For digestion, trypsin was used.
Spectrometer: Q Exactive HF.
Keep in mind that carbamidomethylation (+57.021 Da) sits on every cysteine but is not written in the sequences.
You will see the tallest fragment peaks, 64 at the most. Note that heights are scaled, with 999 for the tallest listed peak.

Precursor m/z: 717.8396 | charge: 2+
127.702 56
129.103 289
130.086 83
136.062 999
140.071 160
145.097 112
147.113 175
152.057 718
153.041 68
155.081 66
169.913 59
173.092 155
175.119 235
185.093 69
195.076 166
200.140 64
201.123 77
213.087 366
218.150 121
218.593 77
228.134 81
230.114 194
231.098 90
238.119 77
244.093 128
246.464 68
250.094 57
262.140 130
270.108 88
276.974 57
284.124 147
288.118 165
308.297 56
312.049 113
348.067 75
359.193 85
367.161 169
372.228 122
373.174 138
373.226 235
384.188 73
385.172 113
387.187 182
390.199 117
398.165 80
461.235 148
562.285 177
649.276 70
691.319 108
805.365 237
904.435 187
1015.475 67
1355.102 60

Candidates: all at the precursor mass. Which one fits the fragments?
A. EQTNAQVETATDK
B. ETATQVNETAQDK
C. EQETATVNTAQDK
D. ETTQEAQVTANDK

Select B (ETATQVNETAQDK).

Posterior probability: 99%
Assigned peaks: 129.103 is y1-H2O | 130.086 is y1-NH3 | 147.113 is y1 | 213.087 is b2-H2O | 231.098 is b2 | 262.140 is y2 | 284.124 is b3-H2O | 373.174 is y3-NH3 | 385.172 is b4-H2O | 390.199 is y3 | 461.235 is y4 | 562.285 is y5 | 691.319 is y6 | 805.365 is y7 | 904.435 is y8 | 1015.475 is y9-NH3